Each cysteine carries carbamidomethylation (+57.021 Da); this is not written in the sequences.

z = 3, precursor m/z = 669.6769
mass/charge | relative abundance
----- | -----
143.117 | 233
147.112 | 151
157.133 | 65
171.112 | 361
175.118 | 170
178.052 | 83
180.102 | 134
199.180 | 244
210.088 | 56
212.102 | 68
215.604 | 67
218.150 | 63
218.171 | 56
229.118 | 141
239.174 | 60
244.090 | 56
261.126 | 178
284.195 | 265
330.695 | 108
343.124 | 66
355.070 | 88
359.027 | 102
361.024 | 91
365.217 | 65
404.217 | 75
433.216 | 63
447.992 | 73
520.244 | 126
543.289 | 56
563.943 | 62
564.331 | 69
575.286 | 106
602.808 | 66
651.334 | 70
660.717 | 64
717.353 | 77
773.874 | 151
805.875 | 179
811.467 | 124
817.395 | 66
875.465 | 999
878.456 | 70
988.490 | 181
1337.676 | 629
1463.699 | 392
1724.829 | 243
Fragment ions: 147.112 = y1 +K | 218.150 = y2 +A | 404.217 = y4 +DA | 875.465 = y8 | 602.808 = y11++ +TDL | 1463.699 = y14 +GSD | 805.875 = y15++ +M[Oxidation] | 171.112 = b2 +VA | 284.195 = b3 +I | 811.467 = y8-CH4SO | 543.289 = y10-H2O++ | 651.334 = y12-H2O++ | 773.874 = y15-CH4SO++ | 143.117 = a2 | 229.118 = int. DL | 261.126 = int. IM[Oxidation]
Match: VAIIM[Oxidation]GSDTDLPVM[Oxidation]KDAAK
Probability correct: 99%
Theoretical neutral mass: 2006.0064 Da
Share of listed intensity explained: 51%
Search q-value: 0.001
Residues whose order the peaks leave open: V1-A2, G6-D8, T9-L11, P12-K15, D16-A17

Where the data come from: organism=Arabidopsis thaliana. Sample conditions: material: seedlings; time: 14 days; extract: anti-GFP co-immunoprecipitate. Protein cleavage by trypsin. These spectra were measured on Q Exactive. Charge deconvolution was applied to those fragments whose charge was readable.